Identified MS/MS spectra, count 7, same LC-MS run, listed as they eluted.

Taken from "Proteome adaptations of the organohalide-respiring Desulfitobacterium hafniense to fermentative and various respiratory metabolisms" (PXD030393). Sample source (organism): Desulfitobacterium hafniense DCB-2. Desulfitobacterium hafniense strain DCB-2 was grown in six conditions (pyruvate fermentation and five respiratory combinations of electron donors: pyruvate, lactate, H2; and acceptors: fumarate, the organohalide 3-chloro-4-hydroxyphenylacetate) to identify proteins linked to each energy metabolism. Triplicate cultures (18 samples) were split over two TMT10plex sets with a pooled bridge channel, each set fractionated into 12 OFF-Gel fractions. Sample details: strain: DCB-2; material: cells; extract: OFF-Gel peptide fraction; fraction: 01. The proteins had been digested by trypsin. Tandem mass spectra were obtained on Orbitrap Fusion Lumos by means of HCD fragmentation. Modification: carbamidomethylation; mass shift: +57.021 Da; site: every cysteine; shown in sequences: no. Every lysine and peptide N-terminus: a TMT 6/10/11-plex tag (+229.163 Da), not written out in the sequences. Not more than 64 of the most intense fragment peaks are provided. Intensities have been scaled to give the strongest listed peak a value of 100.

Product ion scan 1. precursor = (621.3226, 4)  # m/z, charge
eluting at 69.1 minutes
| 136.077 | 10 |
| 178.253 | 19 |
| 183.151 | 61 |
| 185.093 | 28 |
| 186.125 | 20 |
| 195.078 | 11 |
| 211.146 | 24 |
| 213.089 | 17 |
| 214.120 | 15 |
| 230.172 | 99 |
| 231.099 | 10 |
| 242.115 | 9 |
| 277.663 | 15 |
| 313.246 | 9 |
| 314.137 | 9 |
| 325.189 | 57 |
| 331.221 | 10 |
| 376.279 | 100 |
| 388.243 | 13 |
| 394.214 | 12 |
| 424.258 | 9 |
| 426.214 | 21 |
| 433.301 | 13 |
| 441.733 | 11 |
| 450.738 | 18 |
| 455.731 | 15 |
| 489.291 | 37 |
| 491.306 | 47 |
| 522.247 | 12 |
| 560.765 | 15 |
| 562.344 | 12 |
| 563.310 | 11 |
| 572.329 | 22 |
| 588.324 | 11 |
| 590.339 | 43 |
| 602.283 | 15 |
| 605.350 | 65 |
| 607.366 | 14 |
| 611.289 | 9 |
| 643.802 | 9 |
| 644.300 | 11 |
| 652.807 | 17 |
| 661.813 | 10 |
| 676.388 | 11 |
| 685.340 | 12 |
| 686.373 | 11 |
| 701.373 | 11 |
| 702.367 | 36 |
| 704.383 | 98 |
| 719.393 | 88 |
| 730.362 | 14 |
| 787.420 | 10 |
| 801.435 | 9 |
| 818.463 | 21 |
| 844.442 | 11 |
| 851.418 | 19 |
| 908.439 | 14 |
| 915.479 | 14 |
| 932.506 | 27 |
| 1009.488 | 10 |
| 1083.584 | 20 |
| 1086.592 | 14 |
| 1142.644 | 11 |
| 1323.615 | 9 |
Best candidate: TGTTNM(ox)GTETTPINVNNDK, 0.99
PTMs: oxidation on M6
Formula: C96[13C]8H174N26[15N]2O39S
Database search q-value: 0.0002
Fragment matches:
  183.15 internal-PI-CO
  186.13 internal-NV-CO
  211.15 internal-PI
  213.09 internal-TE-H2O
  214.12 internal-NV
  230.17 whole tag
  231.10 internal-TE
  325.19 internal-PIN
  331.22 b1
  376.28 y1
  388.24 b2
  424.26 internal-PINV
  489.29 b3
  491.31 y2
  562.34 a4
  563.31 y8-NH3++
  572.33 b4-H2O
  588.32 y3-NH3
  590.34 b4
  605.35 y3
  676.39 a5
  686.37 b5-H2O
  702.37 y4-NH3
  704.38 b5
  719.39 y4
  787.42 b6-CH4SO
  801.44 y5-NH3
  818.46 y5
  844.44 b7-CH4SO
  851.42 b6
  908.44 b7
  915.48 y6-NH3
  932.51 y6
  1009.49 b8
  1142.64 y8
  1323.62 b11-NH3

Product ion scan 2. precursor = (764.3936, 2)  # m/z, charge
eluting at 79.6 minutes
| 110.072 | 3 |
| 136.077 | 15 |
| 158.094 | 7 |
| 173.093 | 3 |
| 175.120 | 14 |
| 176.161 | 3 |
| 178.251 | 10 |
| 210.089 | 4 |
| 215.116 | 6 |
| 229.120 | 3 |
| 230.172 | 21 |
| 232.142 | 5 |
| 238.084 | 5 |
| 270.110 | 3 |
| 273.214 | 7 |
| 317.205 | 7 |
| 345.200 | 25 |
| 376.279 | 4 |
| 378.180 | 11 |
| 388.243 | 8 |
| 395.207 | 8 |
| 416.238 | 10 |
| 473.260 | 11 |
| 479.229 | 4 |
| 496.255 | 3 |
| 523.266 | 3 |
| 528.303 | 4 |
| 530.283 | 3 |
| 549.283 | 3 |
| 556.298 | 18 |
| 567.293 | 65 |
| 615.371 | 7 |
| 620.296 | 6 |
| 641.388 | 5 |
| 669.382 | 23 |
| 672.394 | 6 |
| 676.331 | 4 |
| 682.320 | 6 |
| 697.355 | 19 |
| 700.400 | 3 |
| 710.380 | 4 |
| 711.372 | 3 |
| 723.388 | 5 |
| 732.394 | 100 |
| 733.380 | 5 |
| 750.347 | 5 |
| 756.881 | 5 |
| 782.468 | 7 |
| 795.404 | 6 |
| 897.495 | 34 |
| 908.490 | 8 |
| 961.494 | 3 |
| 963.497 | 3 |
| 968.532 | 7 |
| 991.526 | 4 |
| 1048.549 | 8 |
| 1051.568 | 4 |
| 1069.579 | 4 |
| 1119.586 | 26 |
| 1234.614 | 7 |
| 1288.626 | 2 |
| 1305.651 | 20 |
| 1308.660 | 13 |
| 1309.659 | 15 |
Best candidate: DAGM(ox)LIDATYGR, 0.99
PTMs: oxidation on M4
Formula: C62[13C]4H107N16[15N]O22S
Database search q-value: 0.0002
Fragment matches:
  136.08 Imm-Y
  158.09 y1-NH3
  175.12 y1
  215.12 y2-NH3
  230.17 whole tag
  232.14 y2
  317.21 a1
  345.20 b1
  378.18 y3-NH3
  388.24 a2
  395.21 y3
  416.24 b2
  473.26 b3
  479.23 y4-NH3
  496.26 y4
  549.28 y5-H2O
  556.30 b4-CH4SO
  567.29 y5
  620.30 b4
  669.38 b5-CH4SO
  682.32 y6
  732.39 p-CH4SO++
  733.38 b5
  782.47 b6-CH4SO
  795.40 y7
  897.50 b7-CH4SO
  908.49 y8
  961.49 b7
  968.53 b8-CH4SO
  991.53 y9-CH4SO
  1048.55 y10-CH4SO
  1069.58 b9-CH4SO
  1119.59 y11-CH4SO

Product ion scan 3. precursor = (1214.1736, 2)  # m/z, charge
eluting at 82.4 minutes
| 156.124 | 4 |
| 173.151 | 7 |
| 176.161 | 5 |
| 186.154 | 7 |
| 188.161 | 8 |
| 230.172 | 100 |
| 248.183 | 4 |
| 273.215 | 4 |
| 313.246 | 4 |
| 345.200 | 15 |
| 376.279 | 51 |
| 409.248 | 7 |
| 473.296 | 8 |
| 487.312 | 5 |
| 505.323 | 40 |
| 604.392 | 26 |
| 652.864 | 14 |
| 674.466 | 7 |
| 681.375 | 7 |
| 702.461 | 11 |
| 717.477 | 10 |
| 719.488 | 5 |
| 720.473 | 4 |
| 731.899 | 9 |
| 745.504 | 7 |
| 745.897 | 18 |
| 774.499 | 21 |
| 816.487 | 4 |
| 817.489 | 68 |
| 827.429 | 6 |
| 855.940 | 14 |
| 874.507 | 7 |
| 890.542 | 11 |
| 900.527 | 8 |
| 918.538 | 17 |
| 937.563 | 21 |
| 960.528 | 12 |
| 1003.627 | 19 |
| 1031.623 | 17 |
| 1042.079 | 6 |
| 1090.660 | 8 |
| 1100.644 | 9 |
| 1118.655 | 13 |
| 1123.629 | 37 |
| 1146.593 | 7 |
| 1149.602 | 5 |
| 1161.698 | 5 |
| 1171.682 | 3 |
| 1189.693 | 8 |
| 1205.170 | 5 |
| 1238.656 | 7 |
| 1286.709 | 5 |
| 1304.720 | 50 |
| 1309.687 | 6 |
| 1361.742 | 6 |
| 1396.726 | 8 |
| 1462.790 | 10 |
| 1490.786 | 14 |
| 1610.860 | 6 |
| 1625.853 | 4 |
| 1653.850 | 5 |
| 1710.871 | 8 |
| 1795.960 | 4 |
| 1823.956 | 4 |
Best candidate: DKDTLSADGEYGLVEK, 0.99
PTMs: only the fixed ones
Formula: C98[13C]12H178N21[15N]3O36
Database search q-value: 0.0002
Fragment matches:
  230.17 whole tag
  345.20 b1
  376.28 y1
  473.30 internal-KD
  487.31 y2-H2O
  505.32 y2
  604.39 y3
  652.86 b8++
  674.47 a2
  681.38 b9++
  702.46 b2
  717.48 y4
  745.90 b10++
  774.50 y5
  817.49 b3
  827.43 b11++
  855.94 b12++
  890.54 a4
  900.53 b4-H2O
  918.54 b4
  937.56 y6
  1003.63 a5
  1031.62 b5
  1042.08 y15++
  1090.66 a6
  1100.64 b6-H2O
  1118.66 b6
  1123.63 y8
  1161.70 a7
  1171.68 b7-H2O
  1189.69 b7
  1205.17 p-H2O++
  1238.66 y9
  1286.71 b8-H2O
  1304.72 b8
  1309.69 y10
  1361.74 b9
  1396.73 y11
  1462.79 a10
  1490.79 b10
  1610.86 y13
  1625.85 a11
  1653.85 b11
  1710.87 b12
  1795.96 a13
  1823.96 b13

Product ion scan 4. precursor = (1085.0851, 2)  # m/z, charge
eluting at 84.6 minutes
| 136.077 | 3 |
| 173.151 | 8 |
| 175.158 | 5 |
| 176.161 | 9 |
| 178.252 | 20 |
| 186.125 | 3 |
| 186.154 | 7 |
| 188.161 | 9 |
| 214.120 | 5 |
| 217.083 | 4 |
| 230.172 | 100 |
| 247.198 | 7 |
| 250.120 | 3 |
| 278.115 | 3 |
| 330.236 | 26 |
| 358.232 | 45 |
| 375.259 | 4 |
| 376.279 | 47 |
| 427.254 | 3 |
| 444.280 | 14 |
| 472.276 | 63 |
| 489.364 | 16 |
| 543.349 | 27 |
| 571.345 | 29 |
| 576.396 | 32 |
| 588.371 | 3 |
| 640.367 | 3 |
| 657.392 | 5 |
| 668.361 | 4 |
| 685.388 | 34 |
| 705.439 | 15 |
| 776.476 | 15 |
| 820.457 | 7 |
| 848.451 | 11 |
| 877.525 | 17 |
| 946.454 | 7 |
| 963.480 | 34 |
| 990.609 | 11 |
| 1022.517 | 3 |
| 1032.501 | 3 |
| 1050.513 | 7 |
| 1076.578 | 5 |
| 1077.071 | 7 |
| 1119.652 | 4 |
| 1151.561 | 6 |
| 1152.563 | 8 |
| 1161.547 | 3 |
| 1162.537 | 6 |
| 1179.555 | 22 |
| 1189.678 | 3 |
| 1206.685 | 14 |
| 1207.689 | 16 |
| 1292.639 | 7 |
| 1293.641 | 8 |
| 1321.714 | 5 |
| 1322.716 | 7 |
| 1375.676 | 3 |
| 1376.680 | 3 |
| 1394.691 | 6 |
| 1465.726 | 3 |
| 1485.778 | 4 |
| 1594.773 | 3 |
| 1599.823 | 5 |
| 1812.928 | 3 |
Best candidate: QNVNYDSELTAESLK, 0.99
PTMs: only the fixed ones
Formula: C88[13C]8H155N21[15N]2O33
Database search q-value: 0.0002
Fragment matches:
  136.08 Imm-Y
  186.13 internal-NV-CO
  214.12 internal-NV
  217.08 internal-SE
  230.17 whole tag
  250.12 internal-NY-CO
  278.12 internal-NY
  330.24 a1
  358.23 b1
  376.28 y1
  444.28 a2
  472.28 b2
  489.36 y2
  543.35 a3
  571.35 b3
  576.40 y3
  657.39 a4
  668.36 b4-NH3
  685.39 b4
  705.44 y4
  776.48 y5
  820.46 a5
  848.45 b5
  877.53 y6
  946.45 b6-NH3
  963.48 b6
  990.61 y7
  1022.52 a7
  1032.50 b7-H2O
  1050.51 b7
  1076.58 p-NH3++
  1077.07 p-NH3++ iso1
  1119.65 y8
  1151.56 a8
  1152.56 a8 iso1
  1161.55 b8-H2O
  1162.54 b8-NH3
  1179.56 b8
  1206.69 y9
  1207.69 y9 iso1
  1292.64 b9
  1293.64 b9 iso1
  1321.71 y10
  1322.72 y10 iso1
  1375.68 b10-H2O
  1376.68 b10-H2O iso1

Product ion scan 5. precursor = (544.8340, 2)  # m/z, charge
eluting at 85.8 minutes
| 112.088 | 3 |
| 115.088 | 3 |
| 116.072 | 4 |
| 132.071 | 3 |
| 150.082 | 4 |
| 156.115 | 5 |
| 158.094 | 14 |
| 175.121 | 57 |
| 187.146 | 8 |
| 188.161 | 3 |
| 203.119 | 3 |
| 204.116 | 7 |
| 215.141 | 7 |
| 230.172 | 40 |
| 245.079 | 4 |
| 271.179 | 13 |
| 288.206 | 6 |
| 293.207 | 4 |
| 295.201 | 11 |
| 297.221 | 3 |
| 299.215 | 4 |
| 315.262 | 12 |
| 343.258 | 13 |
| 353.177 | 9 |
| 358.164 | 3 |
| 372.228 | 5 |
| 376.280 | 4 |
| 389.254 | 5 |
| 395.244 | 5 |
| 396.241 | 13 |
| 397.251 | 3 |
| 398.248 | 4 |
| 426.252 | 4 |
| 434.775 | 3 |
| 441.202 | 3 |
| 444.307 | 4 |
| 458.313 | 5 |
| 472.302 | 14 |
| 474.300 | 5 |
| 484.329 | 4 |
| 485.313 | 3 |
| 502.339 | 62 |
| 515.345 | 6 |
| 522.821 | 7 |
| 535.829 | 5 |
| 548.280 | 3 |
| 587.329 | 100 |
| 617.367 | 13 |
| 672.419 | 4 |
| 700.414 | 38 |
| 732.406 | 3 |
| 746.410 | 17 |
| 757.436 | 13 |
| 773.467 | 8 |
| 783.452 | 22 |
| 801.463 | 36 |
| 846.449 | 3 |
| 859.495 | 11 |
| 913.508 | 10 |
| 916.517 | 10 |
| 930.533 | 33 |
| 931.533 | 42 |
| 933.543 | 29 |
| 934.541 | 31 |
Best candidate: IEDLTLR, 0.99
PTMs: only the fixed ones
Formula: C45[13C]4H86N11[15N]O15
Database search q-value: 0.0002
Fragment matches:
  112.09 Imm-R-NH3
  158.09 y1-NH3
  175.12 y1
  187.15 internal-LT-CO
  215.14 internal-LT
  230.17 whole tag
  245.08 internal-ED
  271.18 y2-NH3
  288.21 y2
  315.26 a1
  343.26 b1
  358.16 internal-EDL
  372.23 y3-NH3
  389.25 y3
  444.31 a2
  472.30 b2
  484.33 y4-H2O
  485.31 y4-NH3
  502.34 y4
  535.83 p-H2O++
  587.33 b3
  617.37 y5
  672.42 a4
  700.41 b4
  746.41 y6
  773.47 a5
  783.45 b5-H2O
  801.46 b5

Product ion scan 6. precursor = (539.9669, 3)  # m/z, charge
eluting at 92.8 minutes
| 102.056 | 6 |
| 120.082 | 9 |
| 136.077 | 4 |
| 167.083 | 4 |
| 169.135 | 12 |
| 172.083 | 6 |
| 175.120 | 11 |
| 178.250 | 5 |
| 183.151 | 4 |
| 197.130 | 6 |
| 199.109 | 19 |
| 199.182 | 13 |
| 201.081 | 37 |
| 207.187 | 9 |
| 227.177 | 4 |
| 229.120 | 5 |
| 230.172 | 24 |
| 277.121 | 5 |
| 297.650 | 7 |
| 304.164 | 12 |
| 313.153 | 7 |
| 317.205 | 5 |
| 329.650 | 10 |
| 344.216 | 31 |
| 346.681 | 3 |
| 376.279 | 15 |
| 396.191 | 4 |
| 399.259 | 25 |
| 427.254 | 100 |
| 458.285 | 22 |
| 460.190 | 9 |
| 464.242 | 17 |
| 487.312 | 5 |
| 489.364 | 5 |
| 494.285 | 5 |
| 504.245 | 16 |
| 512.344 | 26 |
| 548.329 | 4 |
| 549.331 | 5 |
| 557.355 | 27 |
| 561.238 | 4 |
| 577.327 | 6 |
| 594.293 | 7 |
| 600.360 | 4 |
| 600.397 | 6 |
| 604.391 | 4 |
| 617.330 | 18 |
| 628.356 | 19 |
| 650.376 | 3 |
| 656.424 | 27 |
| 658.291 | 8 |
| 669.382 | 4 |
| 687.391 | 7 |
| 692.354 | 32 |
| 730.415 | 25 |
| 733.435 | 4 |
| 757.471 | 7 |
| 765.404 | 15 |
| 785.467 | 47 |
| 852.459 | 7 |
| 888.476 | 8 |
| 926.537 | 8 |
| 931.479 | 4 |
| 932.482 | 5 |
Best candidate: SM(ox)LDPVLLAEER, 0.99
PTMs: oxidation on M2
Formula: C67[13C]4H121N16[15N]O23S
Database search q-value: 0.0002
Fragment matches:
  102.06 Imm-E
  175.12 y1
  230.17 whole tag
  304.16 y2
  317.21 b1
  464.24 b2
  504.25 y4
  549.33 a3
  577.33 b3
  617.33 y5
  628.36 b4-CH4SO
  692.35 b4
  730.42 y6
  888.48 b6
  926.54 y8

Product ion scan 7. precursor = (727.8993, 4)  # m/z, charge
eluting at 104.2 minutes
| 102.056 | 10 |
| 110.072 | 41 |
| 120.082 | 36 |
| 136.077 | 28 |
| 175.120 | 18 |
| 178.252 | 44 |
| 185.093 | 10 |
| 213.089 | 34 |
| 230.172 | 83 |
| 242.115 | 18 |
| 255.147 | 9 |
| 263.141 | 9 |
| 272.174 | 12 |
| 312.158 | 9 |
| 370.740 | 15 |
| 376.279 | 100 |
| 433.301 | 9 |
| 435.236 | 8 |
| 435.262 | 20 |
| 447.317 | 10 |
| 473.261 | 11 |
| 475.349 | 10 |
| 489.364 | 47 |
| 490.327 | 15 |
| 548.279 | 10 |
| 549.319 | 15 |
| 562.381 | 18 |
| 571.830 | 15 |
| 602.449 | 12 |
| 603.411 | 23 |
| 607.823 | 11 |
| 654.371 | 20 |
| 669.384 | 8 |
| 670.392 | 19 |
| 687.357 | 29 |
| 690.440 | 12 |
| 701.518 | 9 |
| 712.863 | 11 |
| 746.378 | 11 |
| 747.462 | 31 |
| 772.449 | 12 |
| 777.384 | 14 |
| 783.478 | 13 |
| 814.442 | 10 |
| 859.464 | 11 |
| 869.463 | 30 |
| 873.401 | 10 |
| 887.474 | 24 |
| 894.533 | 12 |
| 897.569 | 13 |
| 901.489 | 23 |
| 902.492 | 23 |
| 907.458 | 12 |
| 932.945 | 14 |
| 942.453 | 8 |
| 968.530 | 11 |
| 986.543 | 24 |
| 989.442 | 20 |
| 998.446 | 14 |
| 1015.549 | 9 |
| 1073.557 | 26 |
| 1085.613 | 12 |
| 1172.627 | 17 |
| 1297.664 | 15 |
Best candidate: CQVEIVDVHDEAGGGSLPDVLLK, 0.90
PTMs: only the fixed ones
Formula: C121[13C]8H212N30[15N]2O41S
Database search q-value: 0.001
Fragment matches:
  102.06 Imm-E
  110.07 Imm-H
  230.17 whole tag
  312.16 internal-PDV
  376.28 y1
  489.36 y2
  602.45 y3
  701.52 y4
  712.86 b10++
  746.38 b4
  777.38 b11++
  859.46 b5
  932.95 b16-H2O++
  1073.56 b7
  1172.63 b8